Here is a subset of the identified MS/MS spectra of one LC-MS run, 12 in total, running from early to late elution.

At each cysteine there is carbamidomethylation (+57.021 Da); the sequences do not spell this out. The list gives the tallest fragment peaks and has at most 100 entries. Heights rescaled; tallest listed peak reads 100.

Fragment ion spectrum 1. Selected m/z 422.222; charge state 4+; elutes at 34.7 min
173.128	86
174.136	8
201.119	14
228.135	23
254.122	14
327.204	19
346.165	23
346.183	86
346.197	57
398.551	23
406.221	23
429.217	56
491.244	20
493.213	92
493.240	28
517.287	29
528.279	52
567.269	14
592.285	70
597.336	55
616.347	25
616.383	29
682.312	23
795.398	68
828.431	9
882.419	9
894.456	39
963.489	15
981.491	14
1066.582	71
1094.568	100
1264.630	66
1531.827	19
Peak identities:
y3 +GNR: 346.183
y4 +M(+15.99): 493.213
y5 +V: 592.285
b2 +SI: 201.119
b8: 882.419
b10 +LV: 1094.568
b11(2+) +V: 597.336
b11(3+): 398.551
y4-CH4SO: 429.217
a2: 173.128
a10: 1066.582
Proposed sequence: SITEHKADLVVM(+15.99)GNR
Estimated probability: 0.90
Explained intensity: 52%
Residues the ladder does not order: S1-I2, T3-D8, L9-V10, G13-R15

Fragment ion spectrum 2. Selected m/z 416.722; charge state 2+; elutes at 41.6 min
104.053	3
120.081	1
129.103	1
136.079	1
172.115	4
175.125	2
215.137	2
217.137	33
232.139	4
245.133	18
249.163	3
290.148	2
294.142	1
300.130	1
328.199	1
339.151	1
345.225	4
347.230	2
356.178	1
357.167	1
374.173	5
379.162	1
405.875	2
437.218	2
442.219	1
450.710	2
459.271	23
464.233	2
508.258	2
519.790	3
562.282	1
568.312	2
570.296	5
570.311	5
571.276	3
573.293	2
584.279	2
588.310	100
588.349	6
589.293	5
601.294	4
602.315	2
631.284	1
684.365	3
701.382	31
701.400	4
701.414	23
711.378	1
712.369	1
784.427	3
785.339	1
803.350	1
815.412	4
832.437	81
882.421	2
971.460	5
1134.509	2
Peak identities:
y2 +GR: 232.139
y3 +I: 345.225
y4 +N: 459.271
y5 +E: 588.310
y6 +L: 701.400
b2 +ML: 245.133
b3 +E: 374.173
b5 +NI: 601.294
y3-NH3: 328.199
y5-H2O: 570.296
y5-NH3: 571.276
y6-NH3: 684.365
b5-NH3: 584.279
a2: 217.137
precursor: 832.437
imm M: 104.053
Proposed sequence: MLENIGR
Estimated probability: 0.99
Explained intensity: 68%
Residues the ladder does not order: G6-R7

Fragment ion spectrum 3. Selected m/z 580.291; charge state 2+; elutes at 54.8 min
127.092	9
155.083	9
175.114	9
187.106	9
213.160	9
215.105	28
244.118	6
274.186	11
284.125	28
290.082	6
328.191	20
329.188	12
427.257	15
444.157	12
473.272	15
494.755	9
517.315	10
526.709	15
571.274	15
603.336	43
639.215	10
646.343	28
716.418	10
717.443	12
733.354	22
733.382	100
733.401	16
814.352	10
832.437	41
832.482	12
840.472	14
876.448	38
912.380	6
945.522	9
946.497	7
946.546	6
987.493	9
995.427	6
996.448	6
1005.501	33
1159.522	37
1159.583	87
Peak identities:
y2 +VR: 274.186
y5 +TEV: 603.336
y6 +I: 716.418
y7 +C: 876.448
y8 +E: 1005.501
b2 +GP: 155.083
b3 +E: 284.125
b4 +C: 444.157
y8-H2O: 987.493
Proposed sequence: GPECITEVVR
Estimated probability: 0.99
Explained intensity: 24%
Residues the ladder does not order: G1-P2, T6-V8, V9-R10

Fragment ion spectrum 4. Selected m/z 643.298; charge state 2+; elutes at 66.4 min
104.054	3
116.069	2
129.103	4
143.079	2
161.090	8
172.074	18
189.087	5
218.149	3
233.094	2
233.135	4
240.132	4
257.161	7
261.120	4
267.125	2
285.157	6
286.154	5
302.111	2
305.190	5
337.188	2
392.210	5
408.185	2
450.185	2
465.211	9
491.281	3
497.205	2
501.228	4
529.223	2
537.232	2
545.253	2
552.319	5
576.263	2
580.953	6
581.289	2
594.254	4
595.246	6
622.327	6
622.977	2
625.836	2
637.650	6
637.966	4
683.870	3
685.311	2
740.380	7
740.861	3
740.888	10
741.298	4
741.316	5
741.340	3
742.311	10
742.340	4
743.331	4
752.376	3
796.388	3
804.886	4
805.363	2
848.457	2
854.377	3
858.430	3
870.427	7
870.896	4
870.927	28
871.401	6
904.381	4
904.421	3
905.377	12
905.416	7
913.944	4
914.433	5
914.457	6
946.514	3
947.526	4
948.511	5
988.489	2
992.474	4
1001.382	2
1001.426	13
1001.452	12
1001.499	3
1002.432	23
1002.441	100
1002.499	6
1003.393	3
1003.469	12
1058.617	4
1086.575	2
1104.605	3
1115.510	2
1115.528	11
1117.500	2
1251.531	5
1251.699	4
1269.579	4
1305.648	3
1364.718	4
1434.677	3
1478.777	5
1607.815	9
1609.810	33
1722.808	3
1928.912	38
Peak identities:
y2 +AK: 218.149
y4 +CS: 465.211
y5 +E: 594.254
y6 +F: 741.316
y7 +Y: 904.381
y8 +P: 1001.452
y8(2+): 501.228
b2 +GN: 172.074
b3 +L: 285.157
y1-H2O: 129.103
a3: 257.161
Proposed sequence: GNLPYFECSAK
Estimated probability: 0.90
Explained intensity: 12%
Residues the ladder does not order: G1-N2, C8-S9, A10-K11

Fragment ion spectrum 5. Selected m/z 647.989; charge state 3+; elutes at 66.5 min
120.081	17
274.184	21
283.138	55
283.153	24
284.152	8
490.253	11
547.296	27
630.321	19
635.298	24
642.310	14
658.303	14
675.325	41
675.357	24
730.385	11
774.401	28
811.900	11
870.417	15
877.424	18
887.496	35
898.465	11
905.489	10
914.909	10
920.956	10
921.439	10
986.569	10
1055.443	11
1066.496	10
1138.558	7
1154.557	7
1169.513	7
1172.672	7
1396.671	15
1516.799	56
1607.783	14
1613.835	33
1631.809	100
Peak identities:
y2 +VR: 274.184
y4 +TD: 490.253
y6 +QG: 675.325
y7 +V: 774.401
y8 +L: 887.496
y9 +V: 986.569
y14: 1516.799
y15 +D: 1631.809
b9: 1055.443
y6-NH3: 658.303
y15-H2O: 1613.835
a2: 283.138
precursor-NH3(3+): 642.310
imm F: 120.081
Proposed sequence: FYDTDEGKVLVQGTDVR
Estimated probability: 0.90
Explained intensity: 60%
Residues the ladder does not order: F1-Y2, T4-K8, Q12-G13, T14-D15, V16-R17

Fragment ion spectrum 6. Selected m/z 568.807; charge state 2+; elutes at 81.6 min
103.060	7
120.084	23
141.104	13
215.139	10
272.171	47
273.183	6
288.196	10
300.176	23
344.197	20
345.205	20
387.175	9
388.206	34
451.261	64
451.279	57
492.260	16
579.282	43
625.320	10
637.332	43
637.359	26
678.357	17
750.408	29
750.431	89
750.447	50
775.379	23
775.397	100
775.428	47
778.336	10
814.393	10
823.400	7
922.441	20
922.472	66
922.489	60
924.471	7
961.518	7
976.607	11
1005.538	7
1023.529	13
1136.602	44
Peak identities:
y2 +PR: 272.171
y4 +GY: 492.260
y5 +S: 579.282
y6 +V: 678.357
y7 +P: 775.397
y7(2+): 388.206
y8 +F: 922.472
y9 +T: 1023.529
b2 +IT: 215.139
b3-H2O: 344.197
precursor: 1136.602
imm F: 120.084
Proposed sequence: ITFPVSGYPR
Estimated probability: 0.99
Explained intensity: 40%
Residues the ladder does not order: G7-Y8, P9-R10

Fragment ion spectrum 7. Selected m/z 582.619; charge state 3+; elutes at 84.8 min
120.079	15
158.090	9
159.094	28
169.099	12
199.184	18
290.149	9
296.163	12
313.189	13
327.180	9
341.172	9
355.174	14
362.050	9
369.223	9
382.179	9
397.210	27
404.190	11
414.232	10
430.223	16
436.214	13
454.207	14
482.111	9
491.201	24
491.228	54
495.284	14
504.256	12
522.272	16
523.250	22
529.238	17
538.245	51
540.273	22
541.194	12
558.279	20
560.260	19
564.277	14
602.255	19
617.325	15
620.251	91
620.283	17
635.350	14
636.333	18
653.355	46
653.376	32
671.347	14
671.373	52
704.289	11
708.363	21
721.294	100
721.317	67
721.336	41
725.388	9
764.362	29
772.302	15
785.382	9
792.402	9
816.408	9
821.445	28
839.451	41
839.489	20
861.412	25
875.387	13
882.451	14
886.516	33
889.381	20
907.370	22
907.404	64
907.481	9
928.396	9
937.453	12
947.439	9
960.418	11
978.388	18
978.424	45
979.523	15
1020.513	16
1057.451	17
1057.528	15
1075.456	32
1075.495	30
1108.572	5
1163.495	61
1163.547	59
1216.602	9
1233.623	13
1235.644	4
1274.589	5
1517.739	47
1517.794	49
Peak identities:
y2 +DR: 290.149
y3 +N: 404.190
y4 +S: 491.228
y6 +TE: 721.317
y7 +W: 907.404
y7(2+): 454.207
y8 +A: 978.424
y9 +P: 1075.495
y9(2+): 538.245
b3 +QAL: 313.189
b4 +T: 414.232
b6 +GS: 558.279
b7 +L: 671.373
b9 +PA: 839.451
y1-NH3: 158.090
y5-H2O: 602.255
y6-NH3: 704.289
y7-H2O: 889.381
y8-H2O: 960.418
y9-H2O: 1057.451
y9-H2O(2+): 529.238
b3-NH3: 296.163
b4-NH3: 397.210
b6-H2O: 540.273
b7-H2O: 653.355
b9-H2O: 821.445
b11-H2O: 1108.572
imm W: 159.094
Proposed sequence: QALTGSLPAWTESNDR
Estimated probability: 0.99
Explained intensity: 38%
Residues the ladder does not order: Q1-L3, G5-S6, T11-E12, D15-R16

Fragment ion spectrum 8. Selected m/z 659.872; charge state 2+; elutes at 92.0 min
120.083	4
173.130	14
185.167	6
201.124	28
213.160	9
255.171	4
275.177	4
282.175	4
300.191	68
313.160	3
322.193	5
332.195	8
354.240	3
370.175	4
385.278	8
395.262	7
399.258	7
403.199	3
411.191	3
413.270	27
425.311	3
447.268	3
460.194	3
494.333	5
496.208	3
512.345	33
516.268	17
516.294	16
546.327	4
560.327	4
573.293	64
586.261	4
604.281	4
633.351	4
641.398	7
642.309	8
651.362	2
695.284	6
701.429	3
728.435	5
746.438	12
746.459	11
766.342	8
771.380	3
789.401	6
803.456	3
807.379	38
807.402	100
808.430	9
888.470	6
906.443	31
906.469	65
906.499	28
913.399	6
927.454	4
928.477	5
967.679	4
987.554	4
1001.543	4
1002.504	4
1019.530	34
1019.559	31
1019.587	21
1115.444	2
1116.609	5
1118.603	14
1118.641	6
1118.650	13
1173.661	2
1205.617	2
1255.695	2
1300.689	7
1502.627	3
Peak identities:
y3 +AGK: 275.177
y4 +G: 332.195
y6 +PS: 516.268
y7 +G: 573.293
y9 +FS: 807.402
y10 +V: 906.469
y11 +I: 1019.559
y12 +V: 1118.603
b2 +SL: 201.124
b3 +V: 300.191
b4 +I: 413.270
b5 +V: 512.345
b7 +FS: 746.438
b8 +G: 803.456
b10 +PS: 987.554
y8-H2O: 642.309
y9-H2O: 789.401
y10-H2O: 888.470
y11-H2O: 1001.543
b4-H2O: 395.262
b5-H2O: 494.333
b6-H2O: 641.398
b7-H2O: 728.435
a2: 173.130
a4: 385.278
precursor-NH3(2+): 651.362
int. LV-CO: 185.167
int. LV: 213.160
int. PSGAG: 370.175
int. LVIV: 425.311
imm F: 120.083
Proposed sequence: SLVIVFSGPSGAGK
Estimated probability: 0.99
Explained intensity: 63%
Residues the ladder does not order: S1-L2, F6-S7, P9-S10, A12-K14

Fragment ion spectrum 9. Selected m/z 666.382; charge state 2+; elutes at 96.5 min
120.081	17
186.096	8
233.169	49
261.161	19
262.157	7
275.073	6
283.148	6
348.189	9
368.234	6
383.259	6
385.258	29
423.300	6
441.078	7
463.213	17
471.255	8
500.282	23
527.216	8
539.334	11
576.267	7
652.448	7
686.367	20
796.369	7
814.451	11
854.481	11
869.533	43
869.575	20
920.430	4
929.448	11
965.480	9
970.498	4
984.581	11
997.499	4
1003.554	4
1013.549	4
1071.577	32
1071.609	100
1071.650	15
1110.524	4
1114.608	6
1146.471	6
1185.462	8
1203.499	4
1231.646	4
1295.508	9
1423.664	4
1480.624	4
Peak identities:
y8: 869.533
y9 +D: 984.581
y10 +S: 1071.609
b2 +FI: 261.161
b3 +S: 348.189
b4 +D: 463.213
b10: 1114.608
a2: 233.169
imm F: 120.081
Proposed sequence: FISDPSLIQIAK
Estimated probability: 0.90
Explained intensity: 44%
Residues the ladder does not order: F1-I2, P5-I10, A11-K12
Probable co-eluting peptide: GQLGYGGYGGCDQWDPIR (3+, m/z 666.96): y4 500.282, y7 929.448, b12 1185.462, y13 1480.624

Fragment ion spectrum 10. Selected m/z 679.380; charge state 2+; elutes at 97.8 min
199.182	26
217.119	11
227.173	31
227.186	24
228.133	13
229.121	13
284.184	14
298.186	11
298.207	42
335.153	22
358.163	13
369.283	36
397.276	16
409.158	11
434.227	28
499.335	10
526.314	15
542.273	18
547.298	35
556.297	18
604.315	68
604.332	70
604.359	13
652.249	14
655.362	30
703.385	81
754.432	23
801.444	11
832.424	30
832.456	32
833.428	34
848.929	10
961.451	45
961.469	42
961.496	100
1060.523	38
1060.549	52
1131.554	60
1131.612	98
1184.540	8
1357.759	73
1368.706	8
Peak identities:
y2 +CR: 335.153
y4 +LV: 547.298
y5 +G: 604.332
y6 +V: 703.385
y7 +E: 832.424
y8 +E: 961.469
y9 +V: 1060.549
y10 +A: 1131.554
b2 +LL: 227.173
b3 +A: 298.207
b4 +V: 397.276
b5 +E: 526.314
b6 +E: 655.362
b7 +V: 754.432
a2: 199.182
a4: 369.283
Proposed sequence: LLAVEEVGLVCR
Estimated probability: 0.99
Explained intensity: 45%
Residues the ladder does not order: L9-V10, C11-R12

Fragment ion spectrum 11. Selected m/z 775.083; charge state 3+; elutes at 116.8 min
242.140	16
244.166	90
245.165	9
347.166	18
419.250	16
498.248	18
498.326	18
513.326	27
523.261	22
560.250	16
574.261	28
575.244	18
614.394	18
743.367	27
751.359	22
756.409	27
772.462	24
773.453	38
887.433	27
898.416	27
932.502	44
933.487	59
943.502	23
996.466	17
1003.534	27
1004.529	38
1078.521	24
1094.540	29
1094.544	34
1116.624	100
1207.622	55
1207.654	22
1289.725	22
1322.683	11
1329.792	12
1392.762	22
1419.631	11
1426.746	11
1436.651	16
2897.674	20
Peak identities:
y2 +PK: 244.166
y6: 614.394
y8 +GT: 772.462
y9 +C: 932.502
y10 +A: 1003.534
y11 +L: 1116.624
b8: 898.416
b9(2+) +P: 498.248
b10 +V: 1094.544
b11 +L: 1207.622
Proposed sequence: MTGHFPNLPVLLACGTTVAVPK
Estimated probability: 0.90
Explained intensity: 40%
Residues the ladder does not order: M1-L8, G15-T16, T17-V20, P21-K22

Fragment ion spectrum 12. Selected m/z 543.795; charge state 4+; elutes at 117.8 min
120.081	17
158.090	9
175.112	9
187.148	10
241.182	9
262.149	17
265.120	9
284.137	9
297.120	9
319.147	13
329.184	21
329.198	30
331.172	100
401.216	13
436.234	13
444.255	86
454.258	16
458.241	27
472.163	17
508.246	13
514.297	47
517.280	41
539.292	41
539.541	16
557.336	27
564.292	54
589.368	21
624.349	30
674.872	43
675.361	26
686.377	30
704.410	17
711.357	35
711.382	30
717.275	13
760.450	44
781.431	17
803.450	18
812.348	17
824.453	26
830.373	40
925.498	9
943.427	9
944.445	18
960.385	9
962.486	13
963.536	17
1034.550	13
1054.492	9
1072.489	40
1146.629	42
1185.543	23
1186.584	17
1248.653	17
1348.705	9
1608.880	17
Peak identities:
y3 +PGR: 329.198
y7: 760.450
y10(2+) +ASD: 517.280
y11 +L: 1146.629
y12(2+) +T: 624.349
y13 +T: 1348.705
y13(2+): 674.872
y15 +FL: 1608.880
b4: 436.234
b5 +Q: 564.292
b6 +F: 711.357
b7 +L: 824.453
b8 +T: 925.498
y1-NH3: 158.090
b3-H2O: 319.147
b18-NH3(2+): 962.486
precursor-H2O(4+): 539.292
precursor-NH3(4+): 539.541
imm F: 120.081
Proposed sequence: HQAVQFLTTLASDFVGKPGR
Estimated probability: 0.90
Explained intensity: 37%
Residues the ladder does not order: H1-V4, A11-D13, F14-K17, P18-R20

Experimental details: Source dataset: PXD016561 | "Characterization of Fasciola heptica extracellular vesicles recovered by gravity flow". Sampled organism(s): Fasciola hepatica. Recorded for this sample: material: extracellular vesicles from excretory-secretory products; time: adult stage, 5 h culture; extract: gravity flow dialysis isolation. The sample was digested using trypsin.